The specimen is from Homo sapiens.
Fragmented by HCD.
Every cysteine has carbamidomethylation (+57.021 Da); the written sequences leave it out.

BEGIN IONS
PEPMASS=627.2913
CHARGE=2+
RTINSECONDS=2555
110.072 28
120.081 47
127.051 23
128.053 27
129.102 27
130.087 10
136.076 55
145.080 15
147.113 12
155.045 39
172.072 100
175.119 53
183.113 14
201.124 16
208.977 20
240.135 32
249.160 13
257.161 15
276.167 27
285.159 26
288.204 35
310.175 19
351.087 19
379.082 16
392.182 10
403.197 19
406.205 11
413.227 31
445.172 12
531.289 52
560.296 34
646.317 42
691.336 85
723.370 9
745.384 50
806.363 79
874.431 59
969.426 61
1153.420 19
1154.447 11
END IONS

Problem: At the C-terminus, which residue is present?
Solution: Arginine, i.e. R.

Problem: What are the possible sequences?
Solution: GNLYDMFHTR
Assignment confidence: 99%

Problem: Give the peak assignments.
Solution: 110.072 [imm(H)]; 120.081 [imm(F)]; 136.076 [imm(Y)]; 155.045 [b2-NH3]; 172.072 [b2]; 175.119 [y1]; 257.161 [a3]; 276.167 [y2]; 285.159 [b3]; 392.182 [internal-LYD]; 413.227 [y3]; 560.296 [y4]; 691.336 [y5]; 806.363 [y6]; 969.426 [y7]